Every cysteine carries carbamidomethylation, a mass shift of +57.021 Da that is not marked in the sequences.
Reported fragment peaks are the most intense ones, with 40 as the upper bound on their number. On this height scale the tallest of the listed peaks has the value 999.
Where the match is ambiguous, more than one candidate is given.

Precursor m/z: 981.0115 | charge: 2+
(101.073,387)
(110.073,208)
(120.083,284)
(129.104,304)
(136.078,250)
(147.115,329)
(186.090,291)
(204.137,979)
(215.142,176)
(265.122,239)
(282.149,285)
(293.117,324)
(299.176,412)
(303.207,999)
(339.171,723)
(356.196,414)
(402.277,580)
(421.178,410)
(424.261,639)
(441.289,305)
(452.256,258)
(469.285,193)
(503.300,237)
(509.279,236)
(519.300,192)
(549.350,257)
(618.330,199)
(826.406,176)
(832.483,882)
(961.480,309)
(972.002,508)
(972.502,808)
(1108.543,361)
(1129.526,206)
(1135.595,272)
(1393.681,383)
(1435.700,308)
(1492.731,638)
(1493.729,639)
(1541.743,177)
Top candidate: QGLGIGGGGESSEPWFVVGK - 90%
Calculated monoisotopic mass: 1959.9690 Da; Mass error: +20.1 ppm; Cleavages seen: 12 of 19; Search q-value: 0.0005; Protein match: tRNA-specific 2-thiouridylase MnmA (mnmA, A0A5F0N084); Species: Carnobacterium divergens; Precursor neutral mass: 1960.008 Da; Order not shown by the fragments: Q1-G2, G7-E10, S11-E13, P14-W15
Assigned peaks: a1+ at 101.073; immonium F at 120.083; y1-H2O+ at 129.104; y1+ at 147.115; b2+ at 186.090; y2+ at 204.137; b3-NH3+ at 282.149; b3+ at 299.176; y3+ at 303.207; b4-NH3+ at 339.171; b4+ at 356.196; y4+ at 402.277; a5+ at 441.289; b5-NH3+ at 452.256; b5+ at 469.285; b6-NH3+ at 509.279; y5+ at 549.350; y7+ at 832.483; parent-H2O++ at 972.002; parent-H2O++ isotope at 972.502; b13+ at 1129.526; y10+ at 1135.595; y14+ at 1435.700; y15+ at 1492.731; y15+ isotope at 1493.729

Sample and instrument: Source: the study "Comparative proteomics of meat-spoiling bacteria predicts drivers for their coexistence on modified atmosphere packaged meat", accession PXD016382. The sample: material: bacterial cells; medium: meat simulation medium; time: exponential growth phase. Digest: trypsin. These are HCD spectra acquired on Q Exactive HF-X.